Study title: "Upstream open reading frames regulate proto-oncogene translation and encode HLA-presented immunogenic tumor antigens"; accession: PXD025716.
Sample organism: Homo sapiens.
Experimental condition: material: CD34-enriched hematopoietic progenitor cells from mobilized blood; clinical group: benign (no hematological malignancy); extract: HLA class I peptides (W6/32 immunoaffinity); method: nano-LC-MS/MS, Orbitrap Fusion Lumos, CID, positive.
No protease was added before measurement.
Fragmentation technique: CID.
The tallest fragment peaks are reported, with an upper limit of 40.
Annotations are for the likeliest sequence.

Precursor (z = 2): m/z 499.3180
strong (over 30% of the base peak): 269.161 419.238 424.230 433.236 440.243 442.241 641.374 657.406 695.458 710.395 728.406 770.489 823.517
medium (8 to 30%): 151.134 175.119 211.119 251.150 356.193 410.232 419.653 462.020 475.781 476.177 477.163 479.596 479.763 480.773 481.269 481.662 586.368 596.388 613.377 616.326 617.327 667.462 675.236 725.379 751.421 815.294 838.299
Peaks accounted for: y1 175.12; y5 586.37; y6 657.41; y7 770.49; b6 596.39; b7 695.46; b8 823.52; b2-NH3 211.12; a7 667.46
Sequence: ARLAALVQR
Posterior probability: 99%
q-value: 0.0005 | From protein: Coiled-coil domain-containing protein 85B (CCDC85B, Q15834) | Protein positions: 34-42 | Observed mass: 996.621 Da